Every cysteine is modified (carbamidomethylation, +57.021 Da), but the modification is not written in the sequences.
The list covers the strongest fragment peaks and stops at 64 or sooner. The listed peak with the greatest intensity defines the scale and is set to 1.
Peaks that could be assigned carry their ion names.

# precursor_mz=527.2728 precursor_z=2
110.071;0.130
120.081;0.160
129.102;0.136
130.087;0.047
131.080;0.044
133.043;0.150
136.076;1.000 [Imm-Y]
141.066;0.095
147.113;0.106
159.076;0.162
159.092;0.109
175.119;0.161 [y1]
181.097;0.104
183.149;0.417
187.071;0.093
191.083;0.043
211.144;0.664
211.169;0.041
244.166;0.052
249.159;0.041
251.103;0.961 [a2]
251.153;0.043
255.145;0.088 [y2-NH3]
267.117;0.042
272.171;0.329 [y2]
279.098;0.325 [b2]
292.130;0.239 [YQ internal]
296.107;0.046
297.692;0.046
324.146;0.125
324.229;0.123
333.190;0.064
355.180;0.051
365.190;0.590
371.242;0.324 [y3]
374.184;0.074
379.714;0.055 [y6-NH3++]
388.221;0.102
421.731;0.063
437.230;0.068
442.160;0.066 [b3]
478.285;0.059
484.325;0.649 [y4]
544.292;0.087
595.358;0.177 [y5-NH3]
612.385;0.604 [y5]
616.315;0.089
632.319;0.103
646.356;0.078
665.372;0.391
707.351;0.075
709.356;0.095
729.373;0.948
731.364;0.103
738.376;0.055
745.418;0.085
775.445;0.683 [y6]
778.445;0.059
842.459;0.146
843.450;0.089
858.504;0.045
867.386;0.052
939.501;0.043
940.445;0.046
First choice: DYYQIVPR
Match probability: 0.99
Mods: none
Formula: C49H72N12O14
Error: +1.9 ppm
Matched intensity: 46%
Bond coverage: 6 of 7
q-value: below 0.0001
From protein: Protein O-glucosyltransferase 1 (Poglut1, Q8BYB9)
Order taken from the database: D1-Y2

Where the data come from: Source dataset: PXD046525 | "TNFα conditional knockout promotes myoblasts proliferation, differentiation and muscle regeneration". Source species: Mus musculus. Digested with trypsin. Tandem mass spectra were obtained on Orbitrap Exploris 480 by means of HCD fragmentation.